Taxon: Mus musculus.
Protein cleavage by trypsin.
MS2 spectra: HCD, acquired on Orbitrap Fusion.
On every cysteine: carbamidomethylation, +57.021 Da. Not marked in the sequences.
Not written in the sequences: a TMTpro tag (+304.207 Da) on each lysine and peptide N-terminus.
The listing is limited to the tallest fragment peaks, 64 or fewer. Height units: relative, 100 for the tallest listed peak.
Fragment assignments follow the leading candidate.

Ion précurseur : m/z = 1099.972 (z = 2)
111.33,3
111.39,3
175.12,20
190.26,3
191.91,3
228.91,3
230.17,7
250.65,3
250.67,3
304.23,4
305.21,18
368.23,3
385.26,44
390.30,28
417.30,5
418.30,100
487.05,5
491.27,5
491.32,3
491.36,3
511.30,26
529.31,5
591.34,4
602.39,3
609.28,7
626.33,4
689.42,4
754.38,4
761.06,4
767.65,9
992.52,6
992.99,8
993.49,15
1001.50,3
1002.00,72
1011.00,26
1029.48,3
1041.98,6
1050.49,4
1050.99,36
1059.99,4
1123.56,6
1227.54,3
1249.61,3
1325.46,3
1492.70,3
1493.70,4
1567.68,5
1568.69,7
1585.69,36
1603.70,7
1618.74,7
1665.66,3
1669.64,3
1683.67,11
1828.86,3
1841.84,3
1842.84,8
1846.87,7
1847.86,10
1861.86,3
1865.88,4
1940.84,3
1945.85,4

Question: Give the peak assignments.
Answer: 175.12 [y1] | 305.21 [cleaved tag] | 368.23 [y3-NH3] | 385.26 [y3] | 390.30 [a1] | 418.30 [b1] | 511.30 [y5-H3PO4] | 602.39 [b3] | 609.28 [y5] | 626.33 [y6-H3PO4] | 689.42 [b4] | 754.38 [y7-H3PO4] | 992.52 [b7] | 1050.99 [parent-H3PO4^2] | 1123.56 [b8] | 1249.61 [b10-H3PO4] | 1492.70 [b12-H3PO4] | 1493.70 [b12-H3PO4 M+1] | 1683.67 [y16-H3PO4]

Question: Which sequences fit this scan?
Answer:
1) LPSSSSEMGS(ph)QDGS(ph)PLR (90%)

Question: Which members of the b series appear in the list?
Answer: b1, b3, b4, b7 and b8.